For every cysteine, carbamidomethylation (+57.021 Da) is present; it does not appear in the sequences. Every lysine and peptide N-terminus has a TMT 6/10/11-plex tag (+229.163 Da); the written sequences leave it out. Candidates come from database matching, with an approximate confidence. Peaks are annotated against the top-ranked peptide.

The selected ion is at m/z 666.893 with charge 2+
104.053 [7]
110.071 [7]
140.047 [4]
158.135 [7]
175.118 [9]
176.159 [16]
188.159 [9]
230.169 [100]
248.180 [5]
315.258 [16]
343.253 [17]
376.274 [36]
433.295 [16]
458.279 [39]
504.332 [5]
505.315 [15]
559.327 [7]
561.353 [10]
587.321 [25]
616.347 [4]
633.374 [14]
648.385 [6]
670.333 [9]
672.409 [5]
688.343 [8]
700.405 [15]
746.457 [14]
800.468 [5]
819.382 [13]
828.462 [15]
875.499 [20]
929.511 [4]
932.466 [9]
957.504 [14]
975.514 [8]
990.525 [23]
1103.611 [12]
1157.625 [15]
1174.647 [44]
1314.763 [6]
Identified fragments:
y1	376.274
y2	505.315
y3	633.374
y4	746.457
y5	875.499
y6	990.525
b1	343.253
b2	458.279
b3	587.321
b4	700.405
b5	828.462
b6	957.504
y3-NH3	616.347
a1	315.258
a3	559.327
a4	672.409
a5	800.468
a6	929.511
tag ion	230.169
Peptide matches: {"LDEIQEK": 0.65, "IDELQEK": 0.30}
The sequence fits with Ile and with Leu.
Observed mass: 1331.771 Da

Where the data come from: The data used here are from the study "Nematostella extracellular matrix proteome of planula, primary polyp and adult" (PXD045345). Taxonomy: Nematostella vectensis. The sample: material: decellularized mesoglea (extracellular matrix). Proteins were digested with trypsin. What were the spectra measured on? Q Exactive.